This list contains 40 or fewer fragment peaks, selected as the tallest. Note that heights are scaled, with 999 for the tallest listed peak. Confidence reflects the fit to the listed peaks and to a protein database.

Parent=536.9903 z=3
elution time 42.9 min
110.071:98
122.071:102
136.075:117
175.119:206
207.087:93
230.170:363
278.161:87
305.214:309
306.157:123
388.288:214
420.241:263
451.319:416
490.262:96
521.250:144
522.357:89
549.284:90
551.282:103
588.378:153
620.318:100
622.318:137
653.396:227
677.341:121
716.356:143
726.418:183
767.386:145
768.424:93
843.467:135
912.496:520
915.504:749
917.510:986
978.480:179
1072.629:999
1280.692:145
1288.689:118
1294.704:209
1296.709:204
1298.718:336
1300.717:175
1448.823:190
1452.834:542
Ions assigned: 305.21 -> intact tag, 175.12 -> y1+, 716.36 -> y6+, 490.26 -> y4+
First choice: [TMTpro]-GK[TMTpro]VPEESVR
Estimated probability: 90%
Calculated mass: 1607.9492 Da | Matched intensity: 8% | Bond coverage: 3 of 8 | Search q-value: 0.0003 | Source protein: Protein deacetylase HDAC6 (Hdac6, Q9Z2V5) | Stretches of unproven order: G1-V3, P4-E5, E6-V8

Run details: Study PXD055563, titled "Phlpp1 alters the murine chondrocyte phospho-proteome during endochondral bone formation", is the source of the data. Organism(s): Mus musculus. Sample details: material: chondrocytes; extract: total protein (unenriched); fraction: 04. The protease used was trypsin. The spectra were recorded on Orbitrap Fusion Lumos.